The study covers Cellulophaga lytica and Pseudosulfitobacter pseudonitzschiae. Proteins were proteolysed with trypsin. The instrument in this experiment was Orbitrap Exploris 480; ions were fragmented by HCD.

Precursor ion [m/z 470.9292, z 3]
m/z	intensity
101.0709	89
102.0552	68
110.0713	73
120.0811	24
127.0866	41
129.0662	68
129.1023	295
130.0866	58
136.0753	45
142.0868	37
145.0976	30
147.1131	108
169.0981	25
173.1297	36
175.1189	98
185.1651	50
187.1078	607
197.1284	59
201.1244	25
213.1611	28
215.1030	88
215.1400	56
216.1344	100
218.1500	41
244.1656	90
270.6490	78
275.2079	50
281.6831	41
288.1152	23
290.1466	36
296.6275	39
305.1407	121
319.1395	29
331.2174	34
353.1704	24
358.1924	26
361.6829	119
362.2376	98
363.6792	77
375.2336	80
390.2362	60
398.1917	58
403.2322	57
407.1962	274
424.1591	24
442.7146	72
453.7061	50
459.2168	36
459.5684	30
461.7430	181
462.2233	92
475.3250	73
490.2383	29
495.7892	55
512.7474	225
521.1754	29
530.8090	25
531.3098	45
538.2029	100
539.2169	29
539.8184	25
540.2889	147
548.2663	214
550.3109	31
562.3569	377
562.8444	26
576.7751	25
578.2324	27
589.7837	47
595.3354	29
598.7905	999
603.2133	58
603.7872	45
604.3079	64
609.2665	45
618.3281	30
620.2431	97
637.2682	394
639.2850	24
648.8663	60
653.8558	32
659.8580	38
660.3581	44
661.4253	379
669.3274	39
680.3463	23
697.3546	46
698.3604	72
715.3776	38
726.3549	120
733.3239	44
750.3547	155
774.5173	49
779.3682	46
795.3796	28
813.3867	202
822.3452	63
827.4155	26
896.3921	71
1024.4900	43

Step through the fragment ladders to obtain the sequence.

Converting the precursor at m/z 470.9292 (3+) to neutral mass gives 1409.766 Da.

y series, read from the C-terminus, starting from water plus a proton (19.018):
y1 147.1131: +128.0953 = K
y2 275.2079: +128.0948 = K
y3 362.2376: +87.0297 = S
y4 475.3250: +113.0874 = L/I
y5 562.3569: +87.0319 = S
y6 661.4253: +99.0684 = V
y7 774.5173: +113.0920 = L/I
Last y ion to whole peptide (MH+): 636.26 = a gap that this step does not resolve

The b ions, taken from the N-terminus, build up from a proton (1.007):
b ion 424.1591: +423.1518 = a gap that this step does not resolve
b ion 538.2029: +114.0438 = N
b ion 637.2682: +99.0653 = V
b ion 750.3547: +113.0865 = L/I

Reading, N- to C-terminus: {423.1518}NVLVSLSKK (unresolved stretches are given as masses). Any L could be I.

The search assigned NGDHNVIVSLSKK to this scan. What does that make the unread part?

423.1518: NGDH, 423.150 by calculation
Calculated mass 1409.763 Da; observed 1409.766 Da.

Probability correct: 0.99
Peak assignments:
b6: 637.2682
y6: 661.4253
y5: 562.3569
y1-H2O: 129.1023
b7: 750.3547
y1: 147.1131
b5: 538.2029
y3: 362.2376
b6-NH3: 620.2431
y4: 475.3250
immonium H: 110.0713
y12²⁺: 648.8663
y1-NH3: 130.0866
y2: 275.2079
y7: 774.5173
b7-NH3: 733.3239
y5²⁺: 281.6831
y6²⁺: 331.2174
b6²⁺: 319.1395
b5-NH3: 521.1754
y10²⁺: 562.8444
b4: 424.1591